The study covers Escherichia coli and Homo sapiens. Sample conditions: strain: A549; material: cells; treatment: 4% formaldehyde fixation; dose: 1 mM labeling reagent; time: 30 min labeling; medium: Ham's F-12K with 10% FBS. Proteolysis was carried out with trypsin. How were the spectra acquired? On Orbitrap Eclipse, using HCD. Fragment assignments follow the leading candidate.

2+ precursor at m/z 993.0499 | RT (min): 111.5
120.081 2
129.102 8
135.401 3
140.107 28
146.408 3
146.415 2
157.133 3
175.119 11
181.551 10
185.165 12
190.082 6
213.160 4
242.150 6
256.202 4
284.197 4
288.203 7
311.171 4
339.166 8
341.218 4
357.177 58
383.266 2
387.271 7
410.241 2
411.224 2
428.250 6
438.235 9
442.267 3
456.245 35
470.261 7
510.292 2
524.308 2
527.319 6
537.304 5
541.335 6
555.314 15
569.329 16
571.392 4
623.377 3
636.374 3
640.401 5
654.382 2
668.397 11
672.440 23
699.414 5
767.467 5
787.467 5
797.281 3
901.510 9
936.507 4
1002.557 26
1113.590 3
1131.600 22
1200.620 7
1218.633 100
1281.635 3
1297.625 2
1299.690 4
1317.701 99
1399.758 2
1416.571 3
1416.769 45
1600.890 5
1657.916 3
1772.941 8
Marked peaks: 175.119 y1 +R, 288.203 y2 +L, 387.271 y3 +V, 571.392 y4 +K[Propionyl], 672.440 y5 +T, 787.467 y6 +D, 901.510 y7 +N, 1002.557 y8 +T, 1131.600 y9 +E, 1218.633 y10 +S, 1317.701 y11 +V, 1416.769 y12 +V, 1600.890 y13 +K[Propionyl], 1657.916 y14 +G, 1772.941 y15 +D, 936.507 y16^2 +V, 213.160 b2 +IV, 569.329 b5 +DGK[Propionyl], 668.397 b6 +V, 767.467 b7 +V, 1113.590 y9-H2O, 1200.620 y10-H2O, 1299.690 y11-H2O, 185.165 a2, 541.335 a5, 640.401 a6, 242.150 int. GK[Propionyl], 256.202 int. K[Propionyl]V-CO, 284.197 int. K[Propionyl]V, 341.218 int. GK[Propionyl]V, 357.177 int. DGK[Propionyl], 383.266 int. K[Propionyl]VV, 456.245 int. VDGK[Propionyl]
Peptide: IVDGK[Propionyl]VVSETNDTK[Propionyl]VLR (fairly confident)
Modifications: propionylation on K5 and propionylation on K14
Molecular formula: C86H149N23O30
Calculated monoisotopic mass: 1984.0841 Da
Precursor mass error: +0.6 ppm
Bond coverage: 16 of 16
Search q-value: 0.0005
Protein match: Keratin, type I cytoskeletal 18 (KRT18, P05783)
Order taken from the database: none